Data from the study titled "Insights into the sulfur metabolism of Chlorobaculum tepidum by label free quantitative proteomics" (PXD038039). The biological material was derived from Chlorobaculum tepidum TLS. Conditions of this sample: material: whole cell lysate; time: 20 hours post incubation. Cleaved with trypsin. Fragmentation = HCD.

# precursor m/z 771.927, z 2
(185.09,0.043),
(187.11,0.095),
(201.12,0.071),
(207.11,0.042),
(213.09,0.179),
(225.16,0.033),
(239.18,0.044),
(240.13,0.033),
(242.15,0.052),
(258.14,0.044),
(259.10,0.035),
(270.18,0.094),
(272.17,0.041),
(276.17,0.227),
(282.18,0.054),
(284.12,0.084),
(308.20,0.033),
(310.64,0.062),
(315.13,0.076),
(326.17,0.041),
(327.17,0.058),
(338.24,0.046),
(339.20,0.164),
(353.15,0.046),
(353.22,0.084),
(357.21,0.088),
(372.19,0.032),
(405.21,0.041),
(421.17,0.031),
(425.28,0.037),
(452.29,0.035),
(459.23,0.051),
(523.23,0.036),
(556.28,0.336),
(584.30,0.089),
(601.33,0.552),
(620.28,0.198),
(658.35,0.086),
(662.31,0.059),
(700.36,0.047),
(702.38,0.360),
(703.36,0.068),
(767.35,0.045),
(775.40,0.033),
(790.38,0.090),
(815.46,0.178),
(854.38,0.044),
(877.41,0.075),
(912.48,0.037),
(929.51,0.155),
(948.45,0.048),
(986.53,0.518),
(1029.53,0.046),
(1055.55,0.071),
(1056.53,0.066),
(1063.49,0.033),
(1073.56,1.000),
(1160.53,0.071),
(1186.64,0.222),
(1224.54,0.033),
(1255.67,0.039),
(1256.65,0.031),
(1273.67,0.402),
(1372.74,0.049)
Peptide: GIVSLSGNLTPVETR
Estimated probability: 99%
Monoisotopic mass: 1541.8413 Da; Bond coverage: 11 of 14; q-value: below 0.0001; Taxon: Chlorobaculum tepidum; Measured neutral mass: 1541.839 Da; Residues whose order the peaks leave open: G1-I2, P11-V12, T14-R15
Matched peaks: 276.17 -> y2; 405.21 -> y3; 601.33 -> y5; 702.38 -> y6; 815.46 -> y7; 929.51 -> y8; 986.53 -> y9; 1073.56 -> y10; 1186.64 -> y11; 1273.67 -> y12; 1372.74 -> y13; 270.18 -> b3; 357.21 -> b4; 584.30 -> y5-NH3; 912.48 -> y8-NH3; 1055.55 -> y10-H2O; 1056.53 -> y10-NH3; 1255.67 -> y12-H2O; 1256.65 -> y12-NH3; 339.20 -> b4-H2O; 452.29 -> b5-H2O; 187.11 -> VS internal; 201.12 -> SL internal; 240.13 -> LSG-H2O internal; 258.14 -> LSG internal; 259.10 -> SGN internal; 326.17 -> PVE internal; 372.19 -> LSGN internal